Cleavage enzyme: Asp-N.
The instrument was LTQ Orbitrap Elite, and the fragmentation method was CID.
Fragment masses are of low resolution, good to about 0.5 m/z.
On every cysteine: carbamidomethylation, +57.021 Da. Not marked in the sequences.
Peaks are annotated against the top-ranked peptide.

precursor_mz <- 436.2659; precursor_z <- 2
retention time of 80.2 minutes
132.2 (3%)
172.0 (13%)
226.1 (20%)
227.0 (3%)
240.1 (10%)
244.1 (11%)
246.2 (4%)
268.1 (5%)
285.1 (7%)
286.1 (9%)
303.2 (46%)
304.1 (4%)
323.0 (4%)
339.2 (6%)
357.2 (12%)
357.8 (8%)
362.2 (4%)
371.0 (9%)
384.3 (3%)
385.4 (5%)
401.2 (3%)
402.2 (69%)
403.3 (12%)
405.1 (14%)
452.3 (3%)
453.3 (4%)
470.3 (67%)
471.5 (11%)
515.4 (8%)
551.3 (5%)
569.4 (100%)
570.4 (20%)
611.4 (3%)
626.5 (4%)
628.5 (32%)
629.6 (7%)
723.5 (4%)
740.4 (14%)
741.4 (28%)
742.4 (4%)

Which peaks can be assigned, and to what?
y1 132.2; b2-H2O 226.1; b2 244.1; y2 246.2; y3-NH3 286.1; y3 303.2; b3-H2O 339.2; b3 357.2; b7^2+ 371.0; y4-H2O 384.3; y4 402.2; y4 M+1 403.3; b4-H2O 452.3; b4-NH3 453.3; b4 470.3; b4 M+1 471.5; y5 515.4; b5-H2O 551.3; b5 569.4; b5 M+1 570.4; y6-NH3 611.4; b6 626.5; y6 628.5; y6 M+1 629.6; b7-NH3 723.5; b7 740.4

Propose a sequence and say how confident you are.
DKLLVGNL
Chance of being right: 99%

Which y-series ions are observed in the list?
y1, y2, y3, y4, y5 and y6.